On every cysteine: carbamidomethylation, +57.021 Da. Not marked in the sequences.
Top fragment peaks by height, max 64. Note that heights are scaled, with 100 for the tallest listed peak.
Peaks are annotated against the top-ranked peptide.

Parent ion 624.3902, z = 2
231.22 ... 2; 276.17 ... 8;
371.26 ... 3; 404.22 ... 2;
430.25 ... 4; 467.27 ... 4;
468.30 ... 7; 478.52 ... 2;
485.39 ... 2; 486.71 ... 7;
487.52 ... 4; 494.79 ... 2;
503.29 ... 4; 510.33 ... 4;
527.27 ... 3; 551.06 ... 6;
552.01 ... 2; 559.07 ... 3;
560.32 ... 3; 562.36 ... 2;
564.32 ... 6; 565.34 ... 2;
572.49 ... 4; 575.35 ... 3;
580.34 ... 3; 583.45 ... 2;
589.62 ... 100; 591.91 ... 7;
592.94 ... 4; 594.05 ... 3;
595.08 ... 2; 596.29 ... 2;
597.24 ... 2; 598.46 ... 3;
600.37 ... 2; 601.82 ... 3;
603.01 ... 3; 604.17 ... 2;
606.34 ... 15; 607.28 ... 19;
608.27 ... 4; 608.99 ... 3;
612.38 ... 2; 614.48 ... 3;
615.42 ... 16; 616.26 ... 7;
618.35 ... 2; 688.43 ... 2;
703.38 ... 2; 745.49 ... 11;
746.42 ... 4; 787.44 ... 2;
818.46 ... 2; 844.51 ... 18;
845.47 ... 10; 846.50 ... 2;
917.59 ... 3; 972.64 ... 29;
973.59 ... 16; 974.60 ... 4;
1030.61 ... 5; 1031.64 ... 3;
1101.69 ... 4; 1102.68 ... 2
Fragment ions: 745.49: y(7), 844.51: y(8), 972.64: y(9), 276.17: b(2), 404.22: b(3), 503.29: b(4), 618.35: b(5), 917.59: b(8), 1030.61: b(9), 1101.69: b(10), 612.38: y(6)-H2O, 485.39: b(4)-H2O, 600.37: b(5)-H2O, 688.43: b(6)-NH3, 787.44: b(7)-NH3, 615.42: p-H2O^2, 746.42: y(7)+i, 845.47: y(8)+i, 973.59: y(9)+i, 1031.64: b(9)+i, 1102.68: b(10)+i
Peptide call: FKKVDSVIIAK [98%]
Mods: none
Calculated monoisotopic mass: 1246.7649 Da
Backbone bonds with an ion: 7 of 10
Species: Chlamydomonas reinhardtii
Stretches of unproven order: F1-K2, S6-I8

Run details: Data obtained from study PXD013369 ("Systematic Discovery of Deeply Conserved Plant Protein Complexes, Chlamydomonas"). In terms of species, the sample is from Chlamydomonas reinhardtii. The sample: run type: fraction series; material: whole cells; fraction: 50. Digestion was done with trypsin. For these spectra the fragmentation method was CID. Fragment masses are of low resolution, good to about 0.5 m/z.